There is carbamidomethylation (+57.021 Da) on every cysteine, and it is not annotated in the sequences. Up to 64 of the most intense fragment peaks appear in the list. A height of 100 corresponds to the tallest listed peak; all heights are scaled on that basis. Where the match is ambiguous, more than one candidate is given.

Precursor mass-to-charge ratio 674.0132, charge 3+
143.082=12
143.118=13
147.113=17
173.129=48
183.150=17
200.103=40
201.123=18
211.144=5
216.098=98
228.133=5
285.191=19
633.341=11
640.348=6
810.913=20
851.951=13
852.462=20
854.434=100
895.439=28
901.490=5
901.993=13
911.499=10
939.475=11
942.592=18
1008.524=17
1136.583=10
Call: AAGLSGAVEQQLFDAMQRK (99%)
Theoretical neutral mass: 2019.0208 Da
Precursor error: -1.5 ppm
Intensity explained: 76%
Protein match: ATP phosphoribosyltransferase regulatory subunit (hisZ, Q88DD7)
Protein positions: 175-193
Taxon: Pseudomonas putida
Fragment assignments: 854.434: y15++, 216.098: int SGA, 173.129: int LS-CO, 200.103: b3, 895.439: y7, 810.913: y14++, 201.123: int LS, 1008.524: y8, 147.113: y1, 143.082: b2, 939.475: y17++, 633.341: y5, 1136.583: y9, 228.133: int GAV

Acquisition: The origin of the sample is Pseudomonas putida KT2440. Experimental condition: strain: PaW85 (KT2440 isogenic); material: whole cells; genotype: truA deletion; medium: M9 glucose + casamino acids; time: mid-log phase. The protease used was trypsin. Tandem mass spectra were obtained on LTQ Orbitrap XL.